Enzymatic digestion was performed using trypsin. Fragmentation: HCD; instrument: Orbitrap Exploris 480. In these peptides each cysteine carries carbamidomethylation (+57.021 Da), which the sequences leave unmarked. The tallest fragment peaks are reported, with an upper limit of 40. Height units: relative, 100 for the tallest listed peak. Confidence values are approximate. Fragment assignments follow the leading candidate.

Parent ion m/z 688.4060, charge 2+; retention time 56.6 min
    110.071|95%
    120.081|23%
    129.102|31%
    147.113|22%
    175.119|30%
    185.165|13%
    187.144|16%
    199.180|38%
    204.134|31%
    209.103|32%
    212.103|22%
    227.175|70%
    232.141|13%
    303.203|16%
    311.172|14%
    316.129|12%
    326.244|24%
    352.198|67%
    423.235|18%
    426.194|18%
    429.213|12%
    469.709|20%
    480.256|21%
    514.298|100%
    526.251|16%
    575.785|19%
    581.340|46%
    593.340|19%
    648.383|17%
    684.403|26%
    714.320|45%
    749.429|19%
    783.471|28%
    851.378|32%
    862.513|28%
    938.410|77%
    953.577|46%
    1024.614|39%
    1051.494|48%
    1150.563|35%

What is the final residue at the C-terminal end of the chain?
That is lysine (K).

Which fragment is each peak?
147.113 y1 +K
204.134 y2 +G
303.203 y3 +V
514.298 y5 +PN
684.403 y7 +GL
783.471 y8 +V
953.577 y10 +GI
1024.614 y11 +A
581.340 y12 2+ +H
352.198 b3 +TLH
423.235 b4 +A
480.256 b5 +G
593.340 b6 +I
749.429 b8 +VG
862.513 b9 +L
129.102 y1-H2O
187.144 a2
209.103 int HA
212.103 int PN
311.172 int PNV
110.071 imm. H

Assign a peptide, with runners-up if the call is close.
- TLHAGIVGLPNVGK (confident)

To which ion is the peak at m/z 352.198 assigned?
m/z 352.198, ion b3, the first 3 residues (TLH), charge 1+.

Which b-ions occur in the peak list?
b3, b4, b5, b6, b8 and b9.